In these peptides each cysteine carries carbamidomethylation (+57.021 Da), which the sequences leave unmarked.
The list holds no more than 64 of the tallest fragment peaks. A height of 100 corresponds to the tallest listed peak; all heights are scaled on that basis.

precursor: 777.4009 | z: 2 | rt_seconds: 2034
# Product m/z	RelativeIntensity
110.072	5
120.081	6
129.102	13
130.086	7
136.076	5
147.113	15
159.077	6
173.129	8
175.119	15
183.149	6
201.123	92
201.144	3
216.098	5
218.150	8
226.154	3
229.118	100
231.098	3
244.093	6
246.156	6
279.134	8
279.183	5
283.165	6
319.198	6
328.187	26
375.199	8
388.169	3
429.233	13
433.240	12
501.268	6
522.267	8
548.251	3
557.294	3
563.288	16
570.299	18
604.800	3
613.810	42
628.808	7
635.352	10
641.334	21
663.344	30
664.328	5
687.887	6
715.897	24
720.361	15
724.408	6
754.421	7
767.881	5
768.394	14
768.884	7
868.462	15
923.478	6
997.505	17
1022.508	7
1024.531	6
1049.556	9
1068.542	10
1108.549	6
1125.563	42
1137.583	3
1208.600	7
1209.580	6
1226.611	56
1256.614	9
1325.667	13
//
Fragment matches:
m/z 147.11: y1
m/z 218.15: y2
m/z 319.20: y3
m/z 433.24: y4
m/z 570.30: y5
m/z 641.33: y6
m/z 754.42: y7
m/z 868.46: y8
m/z 997.51: y9
m/z 1068.54: y10
m/z 1125.56: y11
m/z 563.29: y11(2+)
m/z 1226.61: y12
m/z 613.81: y12(2+)
m/z 663.34: y13(2+)
m/z 229.12: b2
m/z 328.19: b3
m/z 429.23: b4
m/z 557.29: b6
m/z 129.10: y1-H2O
m/z 130.09: y1-NH3
m/z 1208.60: y12-H2O
m/z 1209.58: y12-NH3
m/z 604.80: y12-H2O(2+)
m/z 201.12: a2
m/z 768.39: precursor-H2O(2+)
m/z 768.88: precursor-NH3(2+)
m/z 159.08: int TG
m/z 216.10: int NT
m/z 244.09: int EN
m/z 110.07: immonium H
Candidate sequences:
#1 DIVTGAENLAHNTAK - 99%
Mods: none | Elemental formula: C65H108N20O24 | Theoretical neutral mass: 1552.7845 Da | Precursor error: +1.7 ppm | Share of listed intensity explained: 72% | Bonds covered: 13 of 14 | Stretches of unproven order: D1-I2

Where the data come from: The sample comes from Psylliodes chrysocephalus. Recorded for this sample: material: whole body, adult females (pool of 4). Enzyme: trypsin. Recorded with HCD fragmentation (instrument: Q Exactive).